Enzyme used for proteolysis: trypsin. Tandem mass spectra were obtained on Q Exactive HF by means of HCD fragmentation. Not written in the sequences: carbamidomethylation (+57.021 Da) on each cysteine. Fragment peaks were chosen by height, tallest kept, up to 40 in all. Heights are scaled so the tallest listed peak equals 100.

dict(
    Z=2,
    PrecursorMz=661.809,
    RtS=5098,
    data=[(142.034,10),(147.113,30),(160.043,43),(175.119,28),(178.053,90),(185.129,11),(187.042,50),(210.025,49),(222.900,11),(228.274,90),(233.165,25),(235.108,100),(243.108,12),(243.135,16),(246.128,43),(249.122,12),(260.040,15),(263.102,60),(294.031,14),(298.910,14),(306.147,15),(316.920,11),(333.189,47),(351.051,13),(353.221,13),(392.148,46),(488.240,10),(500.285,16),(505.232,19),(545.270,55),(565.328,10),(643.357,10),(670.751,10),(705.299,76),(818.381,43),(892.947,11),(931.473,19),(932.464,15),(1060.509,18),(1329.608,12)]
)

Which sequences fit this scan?
DFELLCPDGTR
Chance of being right: 0.99

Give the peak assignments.
175.119 [y1] | 333.189 [y3] | 545.270 [y5] | 705.299 [y6] | 818.381 [y7] | 931.473 [y8] | 1060.509 [y9] | 263.102 [b2] | 392.148 [b3] | 505.232 [b4] | 235.108 [a2] | 243.135 [int EL]

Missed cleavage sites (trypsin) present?
Zero.